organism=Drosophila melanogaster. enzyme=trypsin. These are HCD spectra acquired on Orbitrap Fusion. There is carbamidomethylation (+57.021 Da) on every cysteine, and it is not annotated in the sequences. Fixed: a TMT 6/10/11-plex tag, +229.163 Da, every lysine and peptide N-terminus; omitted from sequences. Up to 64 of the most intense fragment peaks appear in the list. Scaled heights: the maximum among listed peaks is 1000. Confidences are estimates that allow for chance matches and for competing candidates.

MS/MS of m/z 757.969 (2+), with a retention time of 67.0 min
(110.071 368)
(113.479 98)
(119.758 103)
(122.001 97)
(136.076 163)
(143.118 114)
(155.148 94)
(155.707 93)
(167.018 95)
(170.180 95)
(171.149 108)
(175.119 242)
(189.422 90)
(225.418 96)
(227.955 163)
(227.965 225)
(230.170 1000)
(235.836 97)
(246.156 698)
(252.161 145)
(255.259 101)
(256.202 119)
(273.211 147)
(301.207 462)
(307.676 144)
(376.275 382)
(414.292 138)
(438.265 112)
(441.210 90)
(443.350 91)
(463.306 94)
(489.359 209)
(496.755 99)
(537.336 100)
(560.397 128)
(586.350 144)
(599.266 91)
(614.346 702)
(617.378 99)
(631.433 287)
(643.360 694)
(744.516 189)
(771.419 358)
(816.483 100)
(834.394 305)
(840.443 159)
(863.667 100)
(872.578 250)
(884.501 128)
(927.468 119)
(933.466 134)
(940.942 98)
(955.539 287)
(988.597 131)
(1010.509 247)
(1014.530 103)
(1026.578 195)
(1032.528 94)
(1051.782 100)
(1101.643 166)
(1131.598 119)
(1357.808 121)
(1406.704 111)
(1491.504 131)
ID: ALNDQLAALK, 99%
Backbone bonds with an ion: 8 of 9 | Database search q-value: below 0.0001 | Protein: Serine/threonine-protein kinase Genghis Khan (gek, Q9W1B0) | Neutral mass: 1513.923 Da | Order not shown by the fragments: N3-D4
Fragment assignments: 376.275 y1, 489.359 y2, 560.397 y3, 631.433 y4, 744.516 y5, 872.578 y6, 1101.643 y8, 301.207 b1, 414.292 b2, 643.360 b4, 771.419 b5, 884.501 b6, 955.539 b7, 1026.578 b8, 273.211 a1, 230.170 whole tag